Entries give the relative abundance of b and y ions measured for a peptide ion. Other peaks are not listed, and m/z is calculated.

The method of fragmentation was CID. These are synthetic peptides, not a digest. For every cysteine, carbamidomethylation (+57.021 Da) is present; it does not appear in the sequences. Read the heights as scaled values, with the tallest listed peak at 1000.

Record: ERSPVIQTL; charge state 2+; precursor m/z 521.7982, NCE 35
233.1496; 362 "y2"
286.1510; 43 "b2"
361.2082; 340 "y3"
373.1830; 43 "b3"
405.7271; 64 "b7^2+"
456.2509; 1000 "b8^2+"
474.2922; 149 "y4"
569.3042; 192 "b5"
670.4134; 43 "y6"
682.3882; 468 "b6"
757.4454; 43 "y7"
810.4468; 617 "b7"
911.4945; 64 "b8"

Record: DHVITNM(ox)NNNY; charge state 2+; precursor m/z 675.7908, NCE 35
253.0931; 70 "b2"
296.1241; 88 "y2"
352.1616; 263 "b3"
410.1670; 53 "y3"
465.2456; 667 "b4"
471.2109; 18 "b8^2+"
524.2100; 158 "y4"
528.2324; 88 "b9^2+"
566.2933; 281 "b5"
585.2538; 1000 "b10^2+"
618.2773; 123 "y10^2+"
785.2883; 333 "y6"
827.3716; 228 "b7"
886.3359; 684 "y7"
941.4146; 123 "b8"
999.4200; 53 "y8"
1055.4575; 316 "b9"
1098.4884; 35 "y9"
1169.5004; 53 "b10"

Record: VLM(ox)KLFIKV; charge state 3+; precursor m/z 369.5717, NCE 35
118.0863; 10 "y1"
213.1598; 150 "b2"
246.1812; 30 "y2"
253.6705; 20 "y4^2+"
301.1907; 40 "b5^2+"
310.2125; 50 "y5^2+"
359.2653; 60 "y3"
360.1952; 90 "b3"
447.7777; 1000 "y7^2+"
488.2901; 20 "b4"
495.3145; 20 "b8^2+"
504.3197; 910 "y8^2+"
506.3337; 100 "y4"
619.4178; 20 "y5"

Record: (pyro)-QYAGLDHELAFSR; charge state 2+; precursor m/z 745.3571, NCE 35
262.1510; 110 "y2"
275.1026; 30 "b2"
346.1397; 350 "b3"
403.1612; 350 "b4"
409.2194; 320 "y3"
430.2247; 410 "y7^2+"
480.2565; 600 "y4"
487.7382; 250 "y8^2+"
516.2453; 60 "b5"
544.2802; 100 "y9^2+"
572.7909; 530 "y10^2+"
593.3406; 870 "y5"
608.3094; 560 "y11^2+"
614.7853; 10 "b11^2+"
631.2722; 40 "b6"
658.3013; 20 "b12^2+"
689.8411; 20 "y12^2+"
722.3832; 900 "y6"
768.3311; 300 "b7"
859.4421; 850 "y7"
897.3737; 600 "b8"
974.4690; 1000 "y8"
1010.4578; 410 "b9"
1081.4949; 380 "b10"
1087.5531; 70 "y9"
1144.5746; 80 "y10"
1215.6117; 20 "y11"
1228.5634; 180 "b11"
1315.5953; 30 "b12"

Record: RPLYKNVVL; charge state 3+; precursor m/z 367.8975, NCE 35
132.1019; 60 "y1"
254.1611; 10 "b2"
424.7657; 10 "y7^2+"
436.2610; 130 "b7^2+"
485.7953; 1000 "b8^2+"

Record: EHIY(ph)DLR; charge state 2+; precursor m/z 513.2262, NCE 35
175.1190; 30 "y1"
267.1088; 50 "b2"
288.2030; 1000 "y2"
380.1928; 40 "b3"
403.2299; 10 "y3"
448.7049; 70 "y6^2+"
646.2596; 130 "y4"
738.2495; 350 "b5"
759.3437; 180 "y5"
851.3335; 10 "b6"

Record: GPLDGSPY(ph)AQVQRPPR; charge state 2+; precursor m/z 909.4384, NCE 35
369.2245; 180 "y3"
383.1925; 20 "b4"
476.2778; 20 "y8^2+"
525.3256; 100 "y4"
527.2460; 30 "b6"
597.7926; 20 "y9^2+"
646.3190; 260 "y10^2+"
653.3842; 120 "y5"
689.8350; 120 "y11^2+"
718.3457; 1000 "y12^2+"
725.3298; 40 "b13^2+"
752.4526; 100 "y6"
775.8592; 440 "y13^2+"
822.3825; 40 "b15^2+"
832.4012; 430 "y14^2+"
867.3284; 60 "b8"
880.5112; 190 "y7"
938.3655; 10 "b9"
951.5483; 40 "y8"
1066.4241; 40 "b10"
1165.4926; 20 "b11"
1194.5779; 30 "y9"
1291.6307; 270 "y10"
1293.5511; 40 "b12"
1378.6627; 10 "y11"
1435.6842; 40 "y12"
1449.6522; 120 "b13"
1550.7112; 40 "y13"
1643.7577; 20 "b15"